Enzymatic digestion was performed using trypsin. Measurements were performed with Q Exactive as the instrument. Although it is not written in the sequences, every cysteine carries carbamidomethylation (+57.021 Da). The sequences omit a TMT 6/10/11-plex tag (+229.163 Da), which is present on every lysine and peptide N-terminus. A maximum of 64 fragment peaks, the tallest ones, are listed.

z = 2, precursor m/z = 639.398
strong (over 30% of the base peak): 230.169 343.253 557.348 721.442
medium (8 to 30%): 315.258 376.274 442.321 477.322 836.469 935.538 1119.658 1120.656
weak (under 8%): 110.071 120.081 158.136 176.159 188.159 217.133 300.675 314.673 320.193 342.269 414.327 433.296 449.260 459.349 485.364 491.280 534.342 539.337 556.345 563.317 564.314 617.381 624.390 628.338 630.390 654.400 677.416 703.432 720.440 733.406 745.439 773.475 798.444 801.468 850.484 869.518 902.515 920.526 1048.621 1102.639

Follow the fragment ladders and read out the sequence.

For the precursor at m/z 639.398 in charge state 2+, the neutral mass is 1276.781 Da.

Stepping through the y ions from the C-terminus, beginning from water plus a proton (19.018):
y1 376.274: +357.256 = K(+229.16)
y2 477.322: +101.048 = T
y3 624.390: +147.068 = F
y4 721.442: +97.052 = P
y5 836.469: +115.027 = D
y6 935.538: +99.069 = V
From the last y ion to the whole peptide (MH+): 342.25 = L/I with the terminal +229.16

b-ion series, N-terminus onward, starting at 1.007 (a proton):
b1 343.253: +342.246 = L/I with the terminal +229.16
b2 442.321: +99.068 = V
b3 557.348: +115.027 = D
b4 654.400: +97.052 = P
b5 801.468: +147.068 = F
b6 902.515: +101.047 = T
Interval from the last b ion to the full peptide (MH+ less H2O): 357.26 = K(+229.16)

matched_peptide = IVDPFTK; calculated_mass = 1276.780 Da. Telling L from I takes more than these masses.

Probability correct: 0.99
Ion assignments: y4 (721.442), b3 (557.348), whole tag (230.169), b1 (343.253), a1 (315.258), y1 (376.274), b2 (442.321), y2 (477.322), y6 (935.538), y5 (836.469), y3 (624.390), imm. F (120.081), b5 (801.468), y4-H2O (703.432), a2 (414.327), p-H2O^2 (630.390), b6 (902.515), a5 (773.475), b4 (654.400), b3-H2O (539.337)